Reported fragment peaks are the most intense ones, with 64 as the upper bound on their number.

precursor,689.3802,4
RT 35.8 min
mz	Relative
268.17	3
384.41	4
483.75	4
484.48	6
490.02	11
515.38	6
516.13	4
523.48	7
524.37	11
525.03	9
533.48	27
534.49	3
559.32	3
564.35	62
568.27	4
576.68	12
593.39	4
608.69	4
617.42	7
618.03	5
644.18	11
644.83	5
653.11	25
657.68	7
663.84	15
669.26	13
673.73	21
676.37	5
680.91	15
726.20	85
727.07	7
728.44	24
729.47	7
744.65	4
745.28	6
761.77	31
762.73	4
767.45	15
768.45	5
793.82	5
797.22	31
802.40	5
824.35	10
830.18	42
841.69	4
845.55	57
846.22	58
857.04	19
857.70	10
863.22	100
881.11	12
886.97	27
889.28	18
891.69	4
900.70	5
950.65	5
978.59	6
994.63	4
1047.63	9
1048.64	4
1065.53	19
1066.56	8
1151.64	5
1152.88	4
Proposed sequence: PAVVRPM[Oxidation]PNSPAAPTTPVVKPAAPSTGK
Reliability: highly likely
Formula: C122H204N34O36S
Calculated mass: 2753.4898 Da
Error: +0.7 ppm
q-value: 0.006
Organism: Bacteroides thetaiotaomicron
Precursor neutral mass: 2753.492 Da
Residues the ladder does not order: P1-A2, V4-R5, P6-M7, P8-N9, P14-T16, P17-V18, V19-K20, P21-K28
Fragment annotation: 728.44 is y8, 1151.64 is y12, 576.68 is y12++, 726.20 is y15++, 761.77 is y16++, 797.22 is y17++, 845.55 is y18++, 564.35 is y18+++, 889.28 is y19++, 994.63 is y21++, 830.18 is y25+++, 863.22 is y26+++, 268.17 is b3, 523.48 is b5, 767.45 is b7, 384.41 is b7++, 978.59 is b9, 490.02 is b9++, 1065.53 is b10, 533.48 is b10++, 617.42 is b12++, 653.11 is b13++, 802.40 is b16++, 900.70 is b18++, 1047.63 is b10-H2O, 729.47 is y8 isotope, 768.45 is b7 isotope, 1066.56 is b10 isotope

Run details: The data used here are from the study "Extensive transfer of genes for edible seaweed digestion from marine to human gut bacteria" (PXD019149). The analysed material came from Bacteroides thetaiotaomicron. Sample details: strain: 3731. Peptides were produced with trypsin as the protease. Instrument: LTQ Orbitrap Classic (fragmentation by CID). Low-resolution MS/MS; allow 0.5 m/z on fragment masses.